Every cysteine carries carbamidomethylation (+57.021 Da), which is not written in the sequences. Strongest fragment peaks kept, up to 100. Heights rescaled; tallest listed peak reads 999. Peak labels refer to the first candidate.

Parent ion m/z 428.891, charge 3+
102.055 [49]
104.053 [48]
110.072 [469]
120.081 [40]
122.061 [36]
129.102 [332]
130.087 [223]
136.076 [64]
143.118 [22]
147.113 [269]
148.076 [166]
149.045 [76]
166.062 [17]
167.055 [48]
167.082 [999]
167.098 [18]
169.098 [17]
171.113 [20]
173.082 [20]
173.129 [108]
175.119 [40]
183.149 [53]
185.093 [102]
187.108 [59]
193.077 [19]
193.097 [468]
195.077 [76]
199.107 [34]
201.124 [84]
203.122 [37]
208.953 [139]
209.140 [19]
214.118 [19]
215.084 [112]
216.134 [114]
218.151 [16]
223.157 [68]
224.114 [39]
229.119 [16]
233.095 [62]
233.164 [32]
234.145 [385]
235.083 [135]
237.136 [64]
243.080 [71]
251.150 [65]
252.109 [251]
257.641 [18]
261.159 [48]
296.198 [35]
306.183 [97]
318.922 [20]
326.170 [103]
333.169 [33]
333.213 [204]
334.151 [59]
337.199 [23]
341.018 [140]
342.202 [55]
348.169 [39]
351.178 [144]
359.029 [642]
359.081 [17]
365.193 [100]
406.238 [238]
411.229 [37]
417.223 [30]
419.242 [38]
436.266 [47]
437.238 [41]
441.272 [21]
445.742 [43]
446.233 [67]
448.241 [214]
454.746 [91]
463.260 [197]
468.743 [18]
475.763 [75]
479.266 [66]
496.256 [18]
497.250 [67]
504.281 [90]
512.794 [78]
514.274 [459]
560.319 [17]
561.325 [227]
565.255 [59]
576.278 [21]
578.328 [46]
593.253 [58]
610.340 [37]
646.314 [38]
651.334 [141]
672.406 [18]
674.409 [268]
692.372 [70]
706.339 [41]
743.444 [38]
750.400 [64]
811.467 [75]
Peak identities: y1 +K = 147.11 | y2 +S = 234.15 | y3 +V = 333.21 | y4 +D = 448.24 | y5 +I = 561.33 | y6 +I = 674.41 | y7 +H = 811.47 | y7^2+ = 406.24 | y8^2+ +N = 463.26 | y9^2+ +V = 512.79 | y1-H2O = 129.10 | y1-NH3 = 130.09 | y2-H2O = 216.13 | y8-NH3^2+ = 454.75 | y9-NH3^2+ = 504.28 | b2-H2O = 243.08 | b5-H2O = 593.25 | b6-H2O = 706.34 | a1 = 102.06 | a2 = 233.10 | internal IID = 342.20 | internal VNH = 351.18 | internal NHI = 365.19 | internal IIDV = 441.27 | internal HIID = 479.27 | immonium M = 104.05 | immonium H = 110.07
What it could be:
#1 EMVNHIIDVSK [99%]
PTMs: none
Theoretical neutral mass: 1283.6544 Da
Species: Clostridioides difficile
Observed mass: 1283.651 Da
Residues the ladder does not order: E1-M2

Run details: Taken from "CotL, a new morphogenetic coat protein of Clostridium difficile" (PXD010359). The sample was prepared from Clostridioides difficile 630. The sample: strain: 630; material: spores; extract: total spore proteins, urea 8 M. Proteolysis was carried out with trypsin. How were the spectra acquired? On Q Exactive HF, using HCD.